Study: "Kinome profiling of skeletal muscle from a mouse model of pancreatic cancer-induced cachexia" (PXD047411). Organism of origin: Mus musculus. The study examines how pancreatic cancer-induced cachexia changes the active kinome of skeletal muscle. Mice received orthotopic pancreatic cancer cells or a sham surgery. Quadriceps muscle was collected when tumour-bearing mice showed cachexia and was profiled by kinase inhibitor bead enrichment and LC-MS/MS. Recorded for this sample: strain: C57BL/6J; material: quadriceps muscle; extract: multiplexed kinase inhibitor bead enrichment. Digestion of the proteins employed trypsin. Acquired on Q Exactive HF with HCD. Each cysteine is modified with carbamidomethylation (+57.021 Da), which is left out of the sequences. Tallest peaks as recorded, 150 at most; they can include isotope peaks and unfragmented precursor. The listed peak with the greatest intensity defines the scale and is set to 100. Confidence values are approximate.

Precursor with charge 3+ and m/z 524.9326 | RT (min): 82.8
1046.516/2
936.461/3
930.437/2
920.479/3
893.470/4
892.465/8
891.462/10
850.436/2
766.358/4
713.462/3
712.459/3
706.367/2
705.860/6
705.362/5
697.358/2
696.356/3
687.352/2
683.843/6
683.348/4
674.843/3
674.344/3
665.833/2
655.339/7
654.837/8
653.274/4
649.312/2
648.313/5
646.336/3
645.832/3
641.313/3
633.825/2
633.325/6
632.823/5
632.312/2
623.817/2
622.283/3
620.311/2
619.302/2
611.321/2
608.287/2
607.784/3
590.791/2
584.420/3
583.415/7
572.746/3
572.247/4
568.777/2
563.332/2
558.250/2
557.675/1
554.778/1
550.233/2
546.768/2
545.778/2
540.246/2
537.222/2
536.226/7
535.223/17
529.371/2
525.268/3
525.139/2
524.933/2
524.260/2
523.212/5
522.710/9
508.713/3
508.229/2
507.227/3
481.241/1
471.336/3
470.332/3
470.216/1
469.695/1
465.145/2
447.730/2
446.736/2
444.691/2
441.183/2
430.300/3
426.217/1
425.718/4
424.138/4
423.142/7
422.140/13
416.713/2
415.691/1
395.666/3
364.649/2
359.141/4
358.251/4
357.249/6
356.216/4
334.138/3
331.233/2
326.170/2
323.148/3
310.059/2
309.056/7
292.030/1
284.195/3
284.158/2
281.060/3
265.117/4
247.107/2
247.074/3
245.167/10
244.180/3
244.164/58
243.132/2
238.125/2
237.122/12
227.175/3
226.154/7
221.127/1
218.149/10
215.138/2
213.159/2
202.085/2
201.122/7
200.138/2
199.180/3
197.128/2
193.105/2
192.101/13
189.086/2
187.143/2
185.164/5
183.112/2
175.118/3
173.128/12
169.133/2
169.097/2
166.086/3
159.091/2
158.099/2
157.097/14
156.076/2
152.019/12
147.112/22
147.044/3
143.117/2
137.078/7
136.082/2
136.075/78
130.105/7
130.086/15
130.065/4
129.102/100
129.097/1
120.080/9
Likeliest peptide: YTSIVDTPEVVLAK and a potassium ion in place of a proton (+37.956 Da), position not fixed by the fragments
Confidence: 90%
Close rivals: none
Protein: Nebulin (Neb, A0A571BF58)
Location: 4638-4651
Protein's organism: Mus musculus
Identified fragments:
| m/z | ion |
|---|---|
| 129.10 | y1-H2O |
| 130.09 | y1-NH3 |
| 130.11 | y1-H2O isotope |
| 136.08 | imm Y |
| 137.08 | imm Y isotope |
| 147.11 | y1 |
| 200.14 | y2-H2O |
| 201.12 | y2-NH3 |
| 218.15 | y2 |
| 237.12 | a2 |
| 238.13 | a2 isotope |
| 247.11 | b2-H2O |
| 265.12 | b2 |
| 284.20 | int. VLA |
| 331.23 | y3 |
| 334.14 | b3-H2O |
| 430.30 | y4 |
| 447.73 | y8 2+ |
| 524.93 | precursor 3+ |
| 525.27 | precursor 3+ isotope |
| 529.37 | y5 |
| 545.78 | y10-H2O 2+ |
| 554.78 | y10 2+ |
| 611.32 | y11 2+ |
| 645.83 | y12-H2O 2+ |
| 646.34 | y12-H2O 2+ isotope |
| 654.84 | y12 2+ |
| 655.34 | y12 2+ isotope |
| 696.36 | y6 |
| 697.36 | y6 isotope |
| 705.36 | y13 2+ |
| 705.86 | y13 2+ isotope |
| 706.37 | y13 2+ 2nd isotope |